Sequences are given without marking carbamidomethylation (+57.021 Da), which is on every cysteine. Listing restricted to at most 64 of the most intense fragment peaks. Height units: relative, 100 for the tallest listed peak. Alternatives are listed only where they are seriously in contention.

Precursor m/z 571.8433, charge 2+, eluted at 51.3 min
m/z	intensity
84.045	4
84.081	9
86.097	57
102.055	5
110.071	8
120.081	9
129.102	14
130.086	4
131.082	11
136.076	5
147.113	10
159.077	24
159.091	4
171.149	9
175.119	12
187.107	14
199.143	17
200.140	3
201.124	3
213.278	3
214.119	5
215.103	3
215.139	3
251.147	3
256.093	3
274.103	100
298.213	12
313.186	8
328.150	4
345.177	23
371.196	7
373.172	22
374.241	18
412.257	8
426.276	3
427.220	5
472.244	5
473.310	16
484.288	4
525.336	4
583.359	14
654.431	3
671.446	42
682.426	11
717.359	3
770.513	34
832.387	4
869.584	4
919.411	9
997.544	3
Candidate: TGDVVVVVNIK, 99%
Mass error: +1.2 ppm
Matched intensity: 80%
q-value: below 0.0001
Order not shown by the fragments: T1-G2, N9-I10
Matched peaks:
84.045	4	?
84.081	9	Imm-K-NH3
86.097	57	Imm-L/I
102.055	5	?
110.071	8	?
120.081	9	?
129.102	14	y1-H2O
130.086	4	y1-NH3
131.082	11	a2
136.076	5	?
147.113	10	y1
159.077	24	b2
159.091	4	?
171.149	9	internal-VV-CO
175.119	12	?
187.107	14	internal-DV-CO
199.143	17	internal-VV
200.140	3	?
201.124	3	?
213.278	3	?
214.119	5	internal-VN
215.103	3	internal-DV
215.139	3	?
251.147	3	?
256.093	3	b3-H2O
274.103	100	b3
298.213	12	internal-VVV
313.186	8	internal-VVN
328.150	4	?
345.177	23	a4
371.196	7	internal-GDVV
373.172	22	b4
374.241	18	y3
412.257	8	internal-VVVN
426.276	3	?
427.220	5	?
472.244	5	b5
473.310	16	y4
484.288	4	y9-NH3++
525.336	4	?
583.359	14	?
654.431	3	?
671.446	42	y6
682.426	11	?
717.359	3	?
770.513	34	y7
832.387	4	?
869.584	4	y8
919.411	9	?
997.544	3	?

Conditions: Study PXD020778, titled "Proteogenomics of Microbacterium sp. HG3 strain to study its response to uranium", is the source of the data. The sample analysed here came from Microbacterium sp. Sample conditions: strain: HG3. Protease used: trypsin. The instrument was Q Exactive HF.